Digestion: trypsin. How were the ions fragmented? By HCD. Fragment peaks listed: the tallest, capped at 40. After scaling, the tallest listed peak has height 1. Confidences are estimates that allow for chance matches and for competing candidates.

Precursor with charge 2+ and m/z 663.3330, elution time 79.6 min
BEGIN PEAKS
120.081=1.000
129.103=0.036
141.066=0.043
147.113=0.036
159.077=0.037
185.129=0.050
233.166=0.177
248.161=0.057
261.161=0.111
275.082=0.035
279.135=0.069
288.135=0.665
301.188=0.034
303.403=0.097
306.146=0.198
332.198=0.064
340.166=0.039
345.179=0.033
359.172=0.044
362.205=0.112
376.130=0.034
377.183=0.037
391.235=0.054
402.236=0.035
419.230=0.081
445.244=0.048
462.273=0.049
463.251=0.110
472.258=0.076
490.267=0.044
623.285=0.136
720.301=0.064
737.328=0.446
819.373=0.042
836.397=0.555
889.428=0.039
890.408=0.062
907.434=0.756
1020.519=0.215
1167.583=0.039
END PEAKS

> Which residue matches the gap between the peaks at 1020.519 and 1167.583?
Observed 147.064, residue mass 147.068, matched to phenylalanine (F).

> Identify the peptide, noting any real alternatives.
1. GTFLAVNC(+57.02)TNTK (very high)

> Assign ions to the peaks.
147.113 y1; 248.161 y2; 362.205 y3; 463.251 y4; 623.285 y5; 737.328 y6; 836.397 y7; 907.434 y8; 1020.519 y9; 1167.583 y10; 159.077 b2; 306.146 b3; 419.230 b4; 490.267 b5; 129.103 y1-H2O; 345.179 y3-NH3; 445.244 y4-H2O; 720.301 y6-NH3; 819.373 y7-NH3; 889.428 y8-H2O; 890.408 y8-NH3; 141.066 b2-H2O; 288.135 b3-H2O; 472.258 b5-H2O; 391.235 a4; 462.273 a5; 185.129 internal LA; 233.166 internal FL-CO; 261.161 internal FL; 275.082 internal NC(+57.02); 332.198 internal FLA; 376.130 internal NC(+57.02)T; 120.081 imm F